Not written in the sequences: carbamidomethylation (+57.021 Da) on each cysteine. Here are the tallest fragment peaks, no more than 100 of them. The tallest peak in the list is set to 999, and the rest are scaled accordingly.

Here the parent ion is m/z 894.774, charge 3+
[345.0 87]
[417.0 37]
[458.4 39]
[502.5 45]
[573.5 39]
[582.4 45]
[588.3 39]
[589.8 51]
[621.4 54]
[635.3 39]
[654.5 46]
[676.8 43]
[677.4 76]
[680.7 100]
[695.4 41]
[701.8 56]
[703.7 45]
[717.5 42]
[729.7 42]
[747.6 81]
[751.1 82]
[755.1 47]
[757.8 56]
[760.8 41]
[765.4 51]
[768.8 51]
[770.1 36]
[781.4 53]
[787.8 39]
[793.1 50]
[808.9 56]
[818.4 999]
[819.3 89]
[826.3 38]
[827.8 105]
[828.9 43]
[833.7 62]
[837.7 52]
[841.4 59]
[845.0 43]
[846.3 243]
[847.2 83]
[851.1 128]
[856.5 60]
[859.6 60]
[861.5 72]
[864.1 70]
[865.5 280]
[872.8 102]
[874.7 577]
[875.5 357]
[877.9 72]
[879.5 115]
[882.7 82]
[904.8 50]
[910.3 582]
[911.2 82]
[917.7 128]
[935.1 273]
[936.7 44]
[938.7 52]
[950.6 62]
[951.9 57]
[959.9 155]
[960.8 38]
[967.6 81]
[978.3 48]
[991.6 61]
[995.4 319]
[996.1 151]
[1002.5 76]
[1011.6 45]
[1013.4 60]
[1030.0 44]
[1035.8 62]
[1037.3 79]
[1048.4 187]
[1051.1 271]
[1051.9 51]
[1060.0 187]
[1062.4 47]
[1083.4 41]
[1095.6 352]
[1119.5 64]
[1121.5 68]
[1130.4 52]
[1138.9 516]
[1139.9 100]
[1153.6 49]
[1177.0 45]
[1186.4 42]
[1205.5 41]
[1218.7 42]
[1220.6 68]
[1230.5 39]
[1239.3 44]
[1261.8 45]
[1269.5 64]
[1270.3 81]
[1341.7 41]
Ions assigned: 573.5 = y5, 818.4 = y15++, 874.7 = y16++, 910.3 = y17++, 959.9 = y18++, 995.4 = y19++, 1060.0 = y20++, 1095.6 = y21++, 1138.9 = y22++, 765.4 = b8, 1048.4 = b11, 865.5 = y16-H2O++, 846.3 = b9-H2O, 827.8 = b17-H3PO4++, 847.2 = b9-H2O M+1
Assignment: GEGYSAEAVALPST[+79.9663]PNKNN[+0.9840]GAITLVK
Assignment confidence: moderate
Competing matches: GEGYSAEAVALPST[+79.9663]PNKN[+0.9840]NGAITLVK [very low]; GEGYSAEAVALPST[+79.9663]PN[+0.9840]KNNGAITLVK [very low]
Same sequence; the site is what is uncertain.
Species: Arabidopsis thaliana

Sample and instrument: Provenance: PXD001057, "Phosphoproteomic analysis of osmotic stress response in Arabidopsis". Derived from Arabidopsis thaliana. Experimental condition: strain: Columbia-0; genotype: wild type; time: 10 d growth, 5 min treatment; medium: modified Murashige and Skoog liquid medium with 1% sucrose; extract: soluble fraction, phosphopeptides enriched by TiO2; fraction: SCX fraction 7. The peptides were measured on LTQ Orbitrap. Expect fragment mass errors of up to 0.5 m/z.